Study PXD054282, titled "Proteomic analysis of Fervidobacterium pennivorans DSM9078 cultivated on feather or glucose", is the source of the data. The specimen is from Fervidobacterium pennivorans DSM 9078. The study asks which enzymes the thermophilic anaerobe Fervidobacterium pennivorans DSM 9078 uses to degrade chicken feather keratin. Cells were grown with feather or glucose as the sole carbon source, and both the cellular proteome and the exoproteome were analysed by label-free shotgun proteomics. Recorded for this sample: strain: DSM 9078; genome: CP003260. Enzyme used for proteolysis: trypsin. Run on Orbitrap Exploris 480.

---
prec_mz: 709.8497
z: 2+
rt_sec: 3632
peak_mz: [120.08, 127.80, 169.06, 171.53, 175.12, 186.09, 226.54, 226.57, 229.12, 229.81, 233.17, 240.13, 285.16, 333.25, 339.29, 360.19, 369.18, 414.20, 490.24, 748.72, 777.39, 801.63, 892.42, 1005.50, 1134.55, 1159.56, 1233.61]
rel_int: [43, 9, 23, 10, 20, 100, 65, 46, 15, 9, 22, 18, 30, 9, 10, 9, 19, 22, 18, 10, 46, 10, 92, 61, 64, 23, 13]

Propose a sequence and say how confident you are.
  ANVEIDSTVWER: 99%

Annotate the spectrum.
175.12 (y1), 490.24 (y3), 777.39 (y6), 892.42 (y7), 1005.50 (y8), 1134.55 (y9), 1233.61 (y10), 186.09 (b2), 285.16 (b3), 414.20 (b4), 169.06 (b2-NH3), 229.12 (internal-VE)

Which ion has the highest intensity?
The peak at m/z 186.09 comes from b2, that is, the first 2 residues (AN), charge 1+.

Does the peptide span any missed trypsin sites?
The peptide contains none.

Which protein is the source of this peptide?
GLUG motif-containing protein (Ferpe_1998, H9UEV3), residues 139 to 150.

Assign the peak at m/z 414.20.
The peak at m/z 414.20 is assigned to b4, which represents the first 4 residues (ANVE), charge 1+.